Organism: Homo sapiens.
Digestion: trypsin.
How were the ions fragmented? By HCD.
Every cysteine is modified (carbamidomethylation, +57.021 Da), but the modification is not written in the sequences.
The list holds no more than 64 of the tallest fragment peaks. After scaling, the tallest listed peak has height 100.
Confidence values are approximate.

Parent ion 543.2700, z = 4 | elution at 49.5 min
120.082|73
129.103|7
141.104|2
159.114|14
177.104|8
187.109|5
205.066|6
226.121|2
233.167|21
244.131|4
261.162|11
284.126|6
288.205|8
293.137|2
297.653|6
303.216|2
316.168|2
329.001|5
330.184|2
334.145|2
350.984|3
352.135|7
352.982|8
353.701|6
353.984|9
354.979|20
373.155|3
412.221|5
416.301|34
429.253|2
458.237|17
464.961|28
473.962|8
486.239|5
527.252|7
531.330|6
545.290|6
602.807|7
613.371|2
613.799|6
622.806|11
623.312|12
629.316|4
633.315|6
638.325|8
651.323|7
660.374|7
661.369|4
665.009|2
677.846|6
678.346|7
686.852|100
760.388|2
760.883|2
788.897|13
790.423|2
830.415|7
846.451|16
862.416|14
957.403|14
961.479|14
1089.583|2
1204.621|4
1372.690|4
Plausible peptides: {"IFSVM[Oxidation]GFPADKDWEDIRK": 0.90}
Formula: C99H148N24O29S
Intensity explained: 72%
Cleavages seen: 14 of 17
Taxon: Homo sapiens
Measured neutral mass: 2169.051 Da
Residues the ladder does not order: I1-F2, S3-V4, R17-K18
Peaks accounted for: Imm-F = 120.082 | y1-H2O = 129.103 | int. SV-CO = 159.114 | int. SV = 187.109 | int. M[Oxidation]G = 205.066 | a2 = 233.167 | int. DK = 244.131 | b2 = 261.162 | int. PAD = 284.126 | y2 = 303.216 | int. FPA = 316.168 | b3-H2O = 330.184 | int. SVM[Oxidation] = 334.145 | int. M[Oxidation]GF = 352.135 | int. PADK = 412.221 | y3 = 416.301 | b4-H2O = 429.253 | y11+++ = 458.237 | int. PADKD = 527.252 | y4 = 531.330 | y8++ = 545.290 | y9++ = 602.807 | y10-H2O++ = 629.316 | b6-H2O = 633.315 | y10++ = 638.325 | b6 = 651.323 | y5 = 660.374 | y11-H2O++ = 677.846 | y11-NH3++ = 678.346 | y11++ = 686.852 | y12++ = 760.388 | y13++ = 788.897 | y14-CH4SO++ = 830.415 | y6 = 846.451 | y14++ = 862.416 | y7 = 961.479 | y8 = 1089.583 | y11 = 1372.690